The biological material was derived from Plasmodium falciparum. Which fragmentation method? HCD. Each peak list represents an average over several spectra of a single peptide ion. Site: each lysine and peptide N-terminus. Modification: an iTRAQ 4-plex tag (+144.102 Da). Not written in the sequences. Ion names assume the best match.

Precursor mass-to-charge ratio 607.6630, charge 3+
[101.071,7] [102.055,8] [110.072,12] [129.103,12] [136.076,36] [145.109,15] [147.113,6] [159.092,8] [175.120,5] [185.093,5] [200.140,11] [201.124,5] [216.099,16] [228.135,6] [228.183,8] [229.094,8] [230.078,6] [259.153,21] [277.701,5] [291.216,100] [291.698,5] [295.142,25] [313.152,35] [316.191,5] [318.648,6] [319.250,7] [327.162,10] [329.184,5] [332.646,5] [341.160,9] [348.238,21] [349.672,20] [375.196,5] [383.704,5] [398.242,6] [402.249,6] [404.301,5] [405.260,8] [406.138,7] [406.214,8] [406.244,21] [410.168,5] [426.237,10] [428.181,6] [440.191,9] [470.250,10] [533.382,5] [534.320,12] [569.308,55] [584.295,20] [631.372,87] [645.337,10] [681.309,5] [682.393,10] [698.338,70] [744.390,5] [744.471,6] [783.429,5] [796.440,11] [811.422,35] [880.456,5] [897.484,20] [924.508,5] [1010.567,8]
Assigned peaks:
ion	m/z
y1	291.216
y2	406.244
y3	569.308
y4	682.393
y5	796.440
y6	897.484
y7	1010.567
b1	259.153
b3	470.250
b4	584.295
b5	698.338
b6	811.422
b7	924.508
y6-NH3	880.456
b5-NH3	681.309
a6	783.429
internal-NI-CO	200.140
internal-TN	216.099
internal-NI	228.135
internal-NN	229.094
internal-ITN	329.184
internal-PNNN	440.191
immonium Y	136.076
whole tag	145.109
Possible sequences:
- NPNNNIITNIYDK - 0.99
Modifications: only the fixed ones | Share of listed intensity explained: 54% | Bond coverage: 11 of 12 | Order taken from the database: P2-N3